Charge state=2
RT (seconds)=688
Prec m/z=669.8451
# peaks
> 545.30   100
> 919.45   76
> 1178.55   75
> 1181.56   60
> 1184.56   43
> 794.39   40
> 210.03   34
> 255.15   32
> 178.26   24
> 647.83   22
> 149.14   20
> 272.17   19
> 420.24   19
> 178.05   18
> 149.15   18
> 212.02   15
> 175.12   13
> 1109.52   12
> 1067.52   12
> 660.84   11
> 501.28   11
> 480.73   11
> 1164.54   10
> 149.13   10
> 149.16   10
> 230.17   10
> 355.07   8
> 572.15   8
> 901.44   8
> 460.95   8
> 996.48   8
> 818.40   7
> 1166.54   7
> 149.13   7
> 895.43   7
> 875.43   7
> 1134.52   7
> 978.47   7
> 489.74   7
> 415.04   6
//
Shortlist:
#1 [+304.2071]-DTGTDTTAPR - 99%
Intensity explained: 43%; Bonds covered: 7 of 9; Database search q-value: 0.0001; Source protein: Microtubule-associated protein 6 (Map6, Q7TSJ2); Position in protein: 773-782; Precursor neutral mass: 1337.676 Da; Order not shown by the fragments: G3-D5
Explained peaks: 175.12: y1; 255.15: y2-NH3; 272.17: y2; 420.24: b1; 545.30: y5; 660.84: p-H2O^2+; 794.39: b5; 818.40: y8; 895.43: b6; 901.44: y9-H2O; 919.45: y9; 978.47: b7-H2O; 996.48: b7; 1067.52: b8

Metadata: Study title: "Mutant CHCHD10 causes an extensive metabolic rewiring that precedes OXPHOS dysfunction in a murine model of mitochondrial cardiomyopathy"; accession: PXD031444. The sample is from Mus musculus. Conditions of this sample: material: heart. Enzyme used for proteolysis: trypsin. Recorded with HCD fragmentation (instrument: Orbitrap Fusion Lumos).